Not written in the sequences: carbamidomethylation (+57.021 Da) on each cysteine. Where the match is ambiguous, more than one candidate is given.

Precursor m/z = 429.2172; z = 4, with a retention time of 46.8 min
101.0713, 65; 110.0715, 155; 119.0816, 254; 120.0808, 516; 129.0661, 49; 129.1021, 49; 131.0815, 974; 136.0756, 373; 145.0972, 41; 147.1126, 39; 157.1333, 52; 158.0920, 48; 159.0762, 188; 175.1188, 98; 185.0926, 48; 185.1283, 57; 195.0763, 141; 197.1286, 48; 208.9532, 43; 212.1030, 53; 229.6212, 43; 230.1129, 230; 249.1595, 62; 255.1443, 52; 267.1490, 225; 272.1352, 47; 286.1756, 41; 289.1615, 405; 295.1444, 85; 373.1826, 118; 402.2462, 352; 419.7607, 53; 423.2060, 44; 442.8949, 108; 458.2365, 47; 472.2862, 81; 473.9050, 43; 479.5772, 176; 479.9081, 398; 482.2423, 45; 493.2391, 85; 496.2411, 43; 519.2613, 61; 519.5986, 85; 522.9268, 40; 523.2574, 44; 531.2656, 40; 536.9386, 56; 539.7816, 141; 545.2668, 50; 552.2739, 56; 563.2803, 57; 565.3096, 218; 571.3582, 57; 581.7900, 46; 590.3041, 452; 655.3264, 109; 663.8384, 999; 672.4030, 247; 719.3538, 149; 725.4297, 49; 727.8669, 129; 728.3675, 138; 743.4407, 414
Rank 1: SATQFTGRYHYLGGR
Est. probability: 0.99
Also possible: -
Theoretical neutral mass: 1712.8383 Da; Bonds covered: 9 of 14; From protein: NAD(P)H-hydrate epimerase (NAXE, Q8NCW5); Taxon: Homo sapiens
Ion assignments:
101.0713 imm(Q)
110.0715 imm(H)
120.0808 imm(F)
131.0815 a2
136.0756 imm(Y)
158.0920 y1-NH3
159.0762 b2
175.1188 y1
212.1030 int(TQ-H2O)
230.1129 int(TQ)
272.1352 y3-NH3
289.1615 y3
402.2462 y4
442.8949 y11+++
519.2613 y13+++
519.5986 y13+++ M+1
531.2656 y9-NH3++
539.7816 y9++
565.3096 y5
581.7900 y10-NH3++
590.3041 y10++
655.3264 y11-NH3++
663.8384 y11++
719.3538 y12-NH3++
727.8669 y12++
728.3675 y12++ M+1

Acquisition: The origin of the sample is Homo sapiens. The study asks which proteins released by acute myeloid leukemia blasts, either as soluble secreted factors or in extracellular vesicles such as exosomes, might mediate apoptosis resistance as measured by the Anti-Apoptotic Index. This part holds 10 runs in two series (A and B, five each). Digestion: trypsin. Precursor fragmentation: HCD.